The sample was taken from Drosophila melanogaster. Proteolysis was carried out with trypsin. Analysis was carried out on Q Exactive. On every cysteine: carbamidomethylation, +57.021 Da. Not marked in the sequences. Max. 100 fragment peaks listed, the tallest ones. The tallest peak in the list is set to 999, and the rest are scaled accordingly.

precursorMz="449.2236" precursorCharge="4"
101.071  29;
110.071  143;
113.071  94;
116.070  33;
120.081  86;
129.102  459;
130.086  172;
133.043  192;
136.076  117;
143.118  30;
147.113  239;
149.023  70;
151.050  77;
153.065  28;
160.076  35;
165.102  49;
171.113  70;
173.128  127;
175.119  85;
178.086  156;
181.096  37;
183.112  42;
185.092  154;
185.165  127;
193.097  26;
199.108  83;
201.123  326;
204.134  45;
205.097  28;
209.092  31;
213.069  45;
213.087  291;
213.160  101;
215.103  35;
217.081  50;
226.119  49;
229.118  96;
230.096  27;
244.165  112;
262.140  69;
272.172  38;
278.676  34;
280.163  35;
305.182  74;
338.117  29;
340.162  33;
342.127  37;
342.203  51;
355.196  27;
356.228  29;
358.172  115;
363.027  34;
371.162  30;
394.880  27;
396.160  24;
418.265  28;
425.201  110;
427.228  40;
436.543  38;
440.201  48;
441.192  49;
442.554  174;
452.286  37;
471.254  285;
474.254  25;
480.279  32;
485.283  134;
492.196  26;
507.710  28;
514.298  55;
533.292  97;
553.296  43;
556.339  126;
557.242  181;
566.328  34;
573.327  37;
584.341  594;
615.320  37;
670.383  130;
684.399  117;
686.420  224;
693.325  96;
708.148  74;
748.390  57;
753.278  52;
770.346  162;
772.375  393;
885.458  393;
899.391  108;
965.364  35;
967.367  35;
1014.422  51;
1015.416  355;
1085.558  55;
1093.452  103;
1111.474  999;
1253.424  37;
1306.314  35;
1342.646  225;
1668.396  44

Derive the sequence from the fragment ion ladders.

The uncharged mass of the precursor at m/z 449.2236 (4+) is 1792.865 Da.

For the y series, read from the C-terminus and start from water plus a proton (19.018):
y1 147.113: +128.095 = K
y2 262.140: +115.027 = D
y3 425.201: +163.061 = Y
y4 553.296: +128.095 = K
y6 770.346: +217.050 = a gap that could be C(+57.02) + G
y7 899.391: +129.045 = E
y8 1014.422: +115.031 = D
y9 1111.474: +97.052 = P
Interval from the last y ion to the full peptide (MH+): 682.40 = an open gap

b ions in order from the N-terminus, measured from a proton (1.007):
b ion 358.172: +357.165 = an open gap
b ion 471.254: +113.082 = L/I
b ion 584.341: +113.087 = L/I

Across the two ladders, b 584.341 to the complement of y 1111.474: 99.06 = V

Result: [357.165 Da]LLVPDE[217.050 Da]KYDK, incomplete where a mass is shown. Mass does not tell L from I, so L stands for either.

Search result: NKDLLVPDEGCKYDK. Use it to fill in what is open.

NKD accounts for the 357.165 gap (calc. 357.165).
GC(+57.02) accounts for the 217.050 gap (calc. 217.052).
Calculated mass 1792.867 Da; observed 1792.865 Da.

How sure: secure, 99%
Labelled peaks: 113.071 b2-H2O 2+, 129.102 y1-H2O, 130.086 y1-NH3, 133.043 immonium C(cam), 136.076 immonium Y, 147.113 y1, 226.119 b2-NH3, 262.140 y2, 340.162 b3-H2O, 342.127 internal PDE, 342.203 b6 2+, 358.172 b3, 371.162 y9 3+, 425.201 y3, 441.192 y7-H2O 2+, 471.254 b4, 507.710 y8 2+, 553.296 y4, 566.328 b5-H2O, 584.341 b5, 770.346 y6, 899.391 y7, 1014.422 y8, 1093.452 y9-H2O, 1111.474 y9
Another precursor seems to contribute: CPTVIGCHLTGK [z=3] - 204.134 y2, 305.182 y3, 418.265 y4, 772.375 y7, 885.458 y8